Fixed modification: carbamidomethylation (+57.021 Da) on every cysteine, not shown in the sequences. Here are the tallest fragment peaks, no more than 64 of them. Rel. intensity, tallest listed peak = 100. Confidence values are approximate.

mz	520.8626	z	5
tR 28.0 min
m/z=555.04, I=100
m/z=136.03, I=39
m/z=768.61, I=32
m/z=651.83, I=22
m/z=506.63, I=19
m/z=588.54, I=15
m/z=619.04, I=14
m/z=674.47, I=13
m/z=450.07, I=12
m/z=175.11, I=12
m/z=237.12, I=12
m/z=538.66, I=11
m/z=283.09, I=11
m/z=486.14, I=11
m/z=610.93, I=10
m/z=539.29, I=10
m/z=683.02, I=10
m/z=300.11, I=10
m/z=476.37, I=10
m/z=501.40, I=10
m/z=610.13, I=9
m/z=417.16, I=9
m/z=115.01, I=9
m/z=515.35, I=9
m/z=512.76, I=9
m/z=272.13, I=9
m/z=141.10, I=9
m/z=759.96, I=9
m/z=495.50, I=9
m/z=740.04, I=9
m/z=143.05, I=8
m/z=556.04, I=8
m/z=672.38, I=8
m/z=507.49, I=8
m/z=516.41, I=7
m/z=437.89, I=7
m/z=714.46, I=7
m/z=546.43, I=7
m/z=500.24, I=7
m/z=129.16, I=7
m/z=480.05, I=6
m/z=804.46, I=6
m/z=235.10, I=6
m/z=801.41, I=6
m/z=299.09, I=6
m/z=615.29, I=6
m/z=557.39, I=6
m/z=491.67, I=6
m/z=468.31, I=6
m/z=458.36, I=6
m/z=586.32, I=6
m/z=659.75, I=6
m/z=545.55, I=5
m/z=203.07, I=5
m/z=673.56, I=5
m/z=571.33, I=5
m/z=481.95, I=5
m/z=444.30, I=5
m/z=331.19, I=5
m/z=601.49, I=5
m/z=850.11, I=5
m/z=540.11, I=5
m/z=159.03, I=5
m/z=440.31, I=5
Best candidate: ADERVTETYGNQQPHTTVIERR
Estimated confidence: confident
Alternatives: none in contention
Molecular formula: C108H174N36O39
Backbone bonds with an ion: 9 of 21
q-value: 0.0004
Protein match: Uncharacterized protein (NS258_17960, A0A147J3V1)
Residues: 2-23
Precursor neutral mass: 2599.277 Da
Order taken from the database: A1-V5, T6-E7, N11-Q13, P14-H15, T16-E20
Marked peaks: imm. Y at 136.03, y1 at 175.11, y2 at 331.19, y7^2 at 437.89, y13^3 at 512.76, y9^2 at 555.04, b5 at 571.33, b11^2 or y10^2 at 619.04, y5 or b6 at 672.38, y11^2 or b12^2 at 683.02, y12^2 at 740.04, y13^2 at 768.61, b7 at 801.41, y14^2 at 850.11

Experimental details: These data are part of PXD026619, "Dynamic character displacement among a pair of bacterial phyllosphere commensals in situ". The study covers Rhizobium sp. Leaf68 and Sphingomonas sp. Leaf257. Enzyme used for proteolysis: trypsin. The instrument was Orbitrap Fusion, and the fragmentation method was HCD. MS2 resolution: low (0.5 m/z tolerance).